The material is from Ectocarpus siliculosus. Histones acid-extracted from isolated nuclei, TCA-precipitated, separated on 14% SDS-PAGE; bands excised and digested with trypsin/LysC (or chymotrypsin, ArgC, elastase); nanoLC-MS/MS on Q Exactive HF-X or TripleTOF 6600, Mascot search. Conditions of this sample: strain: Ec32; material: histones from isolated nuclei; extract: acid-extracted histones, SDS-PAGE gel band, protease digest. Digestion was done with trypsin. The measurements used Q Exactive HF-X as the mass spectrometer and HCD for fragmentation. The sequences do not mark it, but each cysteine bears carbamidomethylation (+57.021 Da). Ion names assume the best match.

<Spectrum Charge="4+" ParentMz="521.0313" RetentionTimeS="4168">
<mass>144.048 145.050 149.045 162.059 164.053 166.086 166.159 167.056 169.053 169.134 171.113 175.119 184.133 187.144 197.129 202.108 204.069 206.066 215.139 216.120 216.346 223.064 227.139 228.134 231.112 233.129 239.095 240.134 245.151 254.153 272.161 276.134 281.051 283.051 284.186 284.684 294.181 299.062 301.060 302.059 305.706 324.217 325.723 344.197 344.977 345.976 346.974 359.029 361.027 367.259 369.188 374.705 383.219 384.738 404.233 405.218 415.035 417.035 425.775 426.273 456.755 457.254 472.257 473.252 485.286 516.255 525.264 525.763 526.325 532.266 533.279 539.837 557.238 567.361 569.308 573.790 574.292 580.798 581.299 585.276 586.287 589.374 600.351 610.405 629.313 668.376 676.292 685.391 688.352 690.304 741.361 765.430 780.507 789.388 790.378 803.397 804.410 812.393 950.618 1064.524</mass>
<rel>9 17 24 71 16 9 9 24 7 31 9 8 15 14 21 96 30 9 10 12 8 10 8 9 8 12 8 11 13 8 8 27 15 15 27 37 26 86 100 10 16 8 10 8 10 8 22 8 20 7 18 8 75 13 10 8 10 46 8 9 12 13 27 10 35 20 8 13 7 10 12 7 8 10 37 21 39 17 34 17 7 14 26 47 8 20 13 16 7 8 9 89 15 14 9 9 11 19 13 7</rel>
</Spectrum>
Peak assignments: {"y4": 557.24, "y6": 741.36, "y7": 812.39, "b6": 685.39, "b8²⁺": 457.25}
Sequence: VSKEQLVEDIKAALYCSK - 0.90
Mods: only the fixed ones
Calculated mass: 2080.0874 Da
Error: +4.2 ppm
Explained intensity: 3%
Bond coverage: 5 of 17
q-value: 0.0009
From protein: 6-phosphogluconate dehydrogenase, decarboxylating (Esi_0159_0020, D7FLC9)
Location: 324-341
Protein's organism: Ectocarpus siliculosus
Precursor neutral mass: 2080.096 Da